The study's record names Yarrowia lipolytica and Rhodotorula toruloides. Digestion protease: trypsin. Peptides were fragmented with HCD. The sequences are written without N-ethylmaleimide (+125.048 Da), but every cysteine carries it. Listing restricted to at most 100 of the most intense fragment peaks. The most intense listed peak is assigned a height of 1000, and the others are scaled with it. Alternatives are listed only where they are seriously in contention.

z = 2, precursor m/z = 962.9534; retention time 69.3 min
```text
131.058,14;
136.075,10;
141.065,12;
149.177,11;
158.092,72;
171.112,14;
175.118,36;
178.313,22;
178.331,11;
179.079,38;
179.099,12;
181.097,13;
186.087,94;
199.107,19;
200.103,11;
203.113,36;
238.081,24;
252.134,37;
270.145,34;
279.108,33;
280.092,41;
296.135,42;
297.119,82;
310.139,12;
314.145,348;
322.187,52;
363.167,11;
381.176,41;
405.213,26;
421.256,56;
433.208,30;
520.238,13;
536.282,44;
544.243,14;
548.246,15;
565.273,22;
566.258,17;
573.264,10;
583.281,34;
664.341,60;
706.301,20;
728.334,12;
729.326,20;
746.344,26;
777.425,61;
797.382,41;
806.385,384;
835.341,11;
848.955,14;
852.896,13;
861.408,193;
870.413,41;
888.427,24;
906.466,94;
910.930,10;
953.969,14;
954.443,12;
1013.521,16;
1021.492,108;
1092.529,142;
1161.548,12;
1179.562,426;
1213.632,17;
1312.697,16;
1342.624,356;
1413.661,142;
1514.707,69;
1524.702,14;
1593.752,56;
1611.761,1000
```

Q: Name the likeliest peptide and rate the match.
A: NAQPTAYSADELQDVFR
Probability correct: 99%

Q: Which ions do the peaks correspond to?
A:
- 136.075: imm(Y)
- 158.092: a2
- 171.112: PT-CO internal
- 175.118: y1
- 181.097: PT-H2O internal
- 186.087: b2
- 199.107: PT internal
- 200.103: AQ internal
- 252.134: PTA-H2O internal
- 270.145: PTA internal
- 296.135: b3-H2O
- 297.119: b3-NH3
- 314.145: b3
- 322.187: y2
- 421.256: y3
- 433.208: PTAY internal
- 520.238: PTAYS internal
- 536.282: y4
- 565.273: b6-H2O
- 566.258: b6-NH3
- 583.281: b6
- 664.341: y5
- 728.334: b7-H2O
- 746.344: b7
- 777.425: y6
- 797.382: y14-H2O²⁺
- 806.385: y14²⁺
- 861.408: y15-H2O²⁺
- 870.413: y15²⁺
- 906.466: y7
- 954.443: p-NH3²⁺
- 1021.492: y8
- 1092.529: y9
- 1161.548: y10-H2O
- 1179.562: y10
- 1342.624: y11
- 1413.661: y12
- 1514.707: y13
- 1593.752: y14-H2O
- 1611.761: y14